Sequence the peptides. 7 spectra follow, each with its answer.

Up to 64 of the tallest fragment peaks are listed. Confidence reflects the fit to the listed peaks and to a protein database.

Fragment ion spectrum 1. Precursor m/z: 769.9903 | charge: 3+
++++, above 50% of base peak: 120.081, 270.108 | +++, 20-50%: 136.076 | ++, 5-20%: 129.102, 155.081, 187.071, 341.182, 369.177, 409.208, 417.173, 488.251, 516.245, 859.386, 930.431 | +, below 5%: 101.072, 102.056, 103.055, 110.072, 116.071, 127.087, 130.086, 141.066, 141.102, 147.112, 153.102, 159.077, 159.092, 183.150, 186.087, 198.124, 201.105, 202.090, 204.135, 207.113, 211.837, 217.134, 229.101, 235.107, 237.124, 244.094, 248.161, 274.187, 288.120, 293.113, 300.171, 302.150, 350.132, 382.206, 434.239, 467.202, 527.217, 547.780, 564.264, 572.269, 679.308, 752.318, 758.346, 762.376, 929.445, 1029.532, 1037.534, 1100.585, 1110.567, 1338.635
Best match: GETFDQYEGSTYATGEYFDK
Certainty: 90%
Labelled peaks: 101.072 = immonium Q | 102.056 = immonium E | 120.081 = immonium F | 129.102 = y1-H2O | 130.086 = y1-NH3 | 136.076 = immonium Y | 147.112 = y1 | 159.077 = a2 | 187.071 = b2 | 207.113 = int YA-CO | 235.107 = int YA | 244.094 = int DQ | 270.108 = b3-H2O | 288.120 = b3 | 293.113 = int YE | 409.208 = y3 | 417.173 = b4-H2O | 572.269 = y4 | 758.346 = y6 | 859.386 = y7 | 930.431 = y8

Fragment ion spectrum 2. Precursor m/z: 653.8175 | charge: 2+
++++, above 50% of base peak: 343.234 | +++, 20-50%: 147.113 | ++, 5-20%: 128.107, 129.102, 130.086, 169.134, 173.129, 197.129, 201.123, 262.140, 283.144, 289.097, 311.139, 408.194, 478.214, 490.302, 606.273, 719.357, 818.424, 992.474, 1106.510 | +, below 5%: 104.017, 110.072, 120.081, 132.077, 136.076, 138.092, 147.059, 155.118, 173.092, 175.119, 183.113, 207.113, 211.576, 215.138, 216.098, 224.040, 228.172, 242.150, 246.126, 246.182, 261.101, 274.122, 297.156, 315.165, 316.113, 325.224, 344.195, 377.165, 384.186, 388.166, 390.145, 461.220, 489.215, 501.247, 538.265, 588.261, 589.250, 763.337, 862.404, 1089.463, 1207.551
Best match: VTNC[+71.0371]VLQTDDK
Certainty: 90%
Labelled peaks: 129.102 = y1-H2O | 130.086 = y1-NH3 | 147.113 = y1 | 173.129 = a2 | 183.113 = b2-H2O | 201.123 = b2 | 262.140 = y2 | 297.156 = b3-H2O | 315.165 = b3 | 377.165 = y3 | 388.166 = int NC[+71.0371]V | 390.145 = int TNC[+71.0371] | 461.220 = a4 | 478.214 = y4 | 489.215 = b4 | 501.247 = int NC[+71.0371]VL | 588.261 = y5-H2O | 589.250 = y5-NH3 | 606.273 = y5 | 719.357 = y6 | 818.424 = y7 | 992.474 = y8 | 1106.510 = y9 | 1207.551 = y10

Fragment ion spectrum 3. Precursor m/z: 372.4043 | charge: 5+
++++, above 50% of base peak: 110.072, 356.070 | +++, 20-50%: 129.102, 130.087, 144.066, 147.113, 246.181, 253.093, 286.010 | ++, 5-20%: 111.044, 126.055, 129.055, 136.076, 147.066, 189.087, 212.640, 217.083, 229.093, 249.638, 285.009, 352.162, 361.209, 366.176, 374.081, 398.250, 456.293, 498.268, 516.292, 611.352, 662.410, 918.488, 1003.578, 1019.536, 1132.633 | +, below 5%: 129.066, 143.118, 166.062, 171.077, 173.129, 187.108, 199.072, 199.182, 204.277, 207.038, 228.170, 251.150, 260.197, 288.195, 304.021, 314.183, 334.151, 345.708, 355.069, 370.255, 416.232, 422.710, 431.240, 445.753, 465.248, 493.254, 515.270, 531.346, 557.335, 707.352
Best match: DTSLRVPHGGGGIIHDVK
Certainty: 90%
Labelled peaks: 110.072 = immonium H | 129.102 = y1-H2O | 130.087 = y1-NH3 | 147.113 = y1 | 189.087 = a2 | 199.072 = b2-H2O | 217.083 = b2 | 228.170 = y2-H2O | 229.093 = int GGGG | 246.181 = y2 | 249.638 = y4 2+ | 352.162 = int HDV | 361.209 = y3 | 366.176 = int IHD | 456.293 = int SLRV | 465.248 = int IHDV | 498.268 = y4 | 611.352 = y5

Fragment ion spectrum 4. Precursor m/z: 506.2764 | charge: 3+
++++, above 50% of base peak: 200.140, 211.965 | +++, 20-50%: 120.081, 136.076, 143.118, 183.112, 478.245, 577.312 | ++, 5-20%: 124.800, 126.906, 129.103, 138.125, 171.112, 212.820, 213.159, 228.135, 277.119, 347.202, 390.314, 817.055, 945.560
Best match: NILTAEGLQVMATR
Certainty: 90%
Labelled peaks: 200.140 = a2 | 228.135 = b2 | 347.202 = y3 | 478.245 = y4 | 577.312 = y5

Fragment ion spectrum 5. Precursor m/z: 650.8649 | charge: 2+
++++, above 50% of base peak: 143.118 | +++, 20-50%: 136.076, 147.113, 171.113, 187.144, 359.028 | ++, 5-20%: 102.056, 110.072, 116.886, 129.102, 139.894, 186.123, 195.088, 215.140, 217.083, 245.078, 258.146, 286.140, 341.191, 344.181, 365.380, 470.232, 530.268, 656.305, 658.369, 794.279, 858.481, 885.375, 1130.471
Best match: TLEVTVKGPGSGR
Certainty: 90%
Labelled peaks: 102.056 = immonium E | 187.144 = a2 | 215.140 = b2 | 344.181 = b3 | 530.268 = y6 | 658.369 = y7 | 858.481 = y9

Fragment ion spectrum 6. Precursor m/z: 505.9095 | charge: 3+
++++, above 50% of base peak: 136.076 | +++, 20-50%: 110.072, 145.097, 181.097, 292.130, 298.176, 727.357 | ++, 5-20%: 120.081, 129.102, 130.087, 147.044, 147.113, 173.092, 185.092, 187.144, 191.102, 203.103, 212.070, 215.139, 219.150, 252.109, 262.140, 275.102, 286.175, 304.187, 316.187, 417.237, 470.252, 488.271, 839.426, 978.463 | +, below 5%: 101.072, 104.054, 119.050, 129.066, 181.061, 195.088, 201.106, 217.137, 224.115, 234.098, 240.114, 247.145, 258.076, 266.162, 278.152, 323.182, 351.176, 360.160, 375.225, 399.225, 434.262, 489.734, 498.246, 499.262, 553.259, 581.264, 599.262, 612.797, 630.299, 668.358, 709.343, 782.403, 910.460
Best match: YQFVGGHPMAGSHK
Certainty: 90%
Labelled peaks: 101.072 = immonium Q | 104.054 = immonium M | 110.072 = immonium H | 120.081 = immonium F | 129.102 = y1-H2O | 130.087 = y1-NH3 | 136.076 = immonium Y | 147.113 = y1 | 252.109 = int GGH | 266.162 = y2-H2O | 275.102 = b2-NH3 | 292.130 = b2 | 351.176 = int VGGH | 489.734 = y10 2+ | 499.262 = y5 | 612.797 = y12 2+ | 630.299 = y6 | 709.343 = y7-H2O | 727.357 = y7 | 978.463 = y10

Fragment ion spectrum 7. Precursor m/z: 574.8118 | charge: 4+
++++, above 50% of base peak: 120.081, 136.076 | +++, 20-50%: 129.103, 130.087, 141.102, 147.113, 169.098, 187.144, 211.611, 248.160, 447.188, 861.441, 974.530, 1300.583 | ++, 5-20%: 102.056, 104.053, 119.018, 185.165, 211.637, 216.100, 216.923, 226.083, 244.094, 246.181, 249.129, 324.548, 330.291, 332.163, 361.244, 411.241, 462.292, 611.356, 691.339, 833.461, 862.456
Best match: RYIEELGLPAYDAMVLTLTK
Certainty: 90%
Labelled peaks: 102.056 = immonium E | 104.053 = immonium M | 129.103 = y1-H2O | 130.087 = y1-NH3 | 136.076 = immonium Y | 141.102 = int PA-CO | 147.113 = y1 | 169.098 = int PA | 248.160 = y2 | 332.163 = int PAY | 361.244 = y3 | 447.188 = int PAYD | 462.292 = y4 | 691.339 = b5 | 861.441 = b7 | 974.530 = b8

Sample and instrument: Biological source: Bacillus subtilis subsp. subtilis str. 168. Proteolysis was carried out with trypsin. These spectra were measured on Q Exactive.